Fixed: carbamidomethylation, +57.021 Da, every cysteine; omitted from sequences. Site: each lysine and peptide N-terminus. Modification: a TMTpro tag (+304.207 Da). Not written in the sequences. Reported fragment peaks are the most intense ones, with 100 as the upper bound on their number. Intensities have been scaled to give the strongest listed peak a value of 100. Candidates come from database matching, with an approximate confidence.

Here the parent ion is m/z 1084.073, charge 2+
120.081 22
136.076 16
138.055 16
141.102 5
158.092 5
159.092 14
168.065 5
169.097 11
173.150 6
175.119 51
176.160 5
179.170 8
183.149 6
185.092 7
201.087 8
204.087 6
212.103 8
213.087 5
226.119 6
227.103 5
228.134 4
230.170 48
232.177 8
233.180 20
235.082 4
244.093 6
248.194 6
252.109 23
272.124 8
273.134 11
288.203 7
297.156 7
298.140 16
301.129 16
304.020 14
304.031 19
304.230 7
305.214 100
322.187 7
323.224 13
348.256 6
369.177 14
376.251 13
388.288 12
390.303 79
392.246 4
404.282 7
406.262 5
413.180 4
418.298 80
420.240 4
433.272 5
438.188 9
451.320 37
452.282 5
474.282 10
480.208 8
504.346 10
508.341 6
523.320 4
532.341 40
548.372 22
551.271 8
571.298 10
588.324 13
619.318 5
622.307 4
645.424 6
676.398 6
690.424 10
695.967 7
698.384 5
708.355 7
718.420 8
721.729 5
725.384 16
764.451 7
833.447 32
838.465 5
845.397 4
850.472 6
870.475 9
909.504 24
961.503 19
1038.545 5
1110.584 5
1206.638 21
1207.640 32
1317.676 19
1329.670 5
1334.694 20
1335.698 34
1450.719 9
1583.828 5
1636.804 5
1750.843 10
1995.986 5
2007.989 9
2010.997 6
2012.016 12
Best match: INWDQPAEAIHNWIR (confidence 99%)
PTMs: only the fixed ones
Molecular formula: C93[13C]7H148N26[15N]2O26
Monoisotopic mass: 2166.1295 Da
Backbone bonds with an ion: 13 of 14
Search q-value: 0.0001
Observed mass: 2166.131 Da
Order not fixed by the main ion series: P6-A7
Explained peaks: y1-NH3 (158.092) | imm. W (159.092) | y1 (175.119) | AEA internal (272.124) | y2 (288.203) | QPA internal (297.156) | PAE internal (298.140) | tag ion (305.214) | AIH internal (322.187) | PAEA internal (369.177) | a1 (390.303) | b1 (418.298) | HNW internal (438.188) | y3 (474.282) | a2 (504.346) | b2 (532.341) | IHNW internal (551.271) | y4-NH3 (571.298) | y4 (588.324) | PAEAIH internal (619.318) | a3 (690.424) | y5-NH3 (708.355) | b3 (718.420) | y5 (725.384) | b4 (833.447) | y6 (838.465) | y7 (909.504) | b5 (961.503) | y8 (1038.545) | y10 (1206.638) | y11-NH3 (1317.676) | b9 (1329.670) | y11 (1334.694)

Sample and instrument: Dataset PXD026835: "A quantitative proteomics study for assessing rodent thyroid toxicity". The sample is from Rattus norvegicus. Sample details: strain: Wistar (RjHan:WI), male; material: liver; fraction: 2. The sample was digested using trypsin. Note that the data were acquired on Q Exactive HF with HCD fragmentation.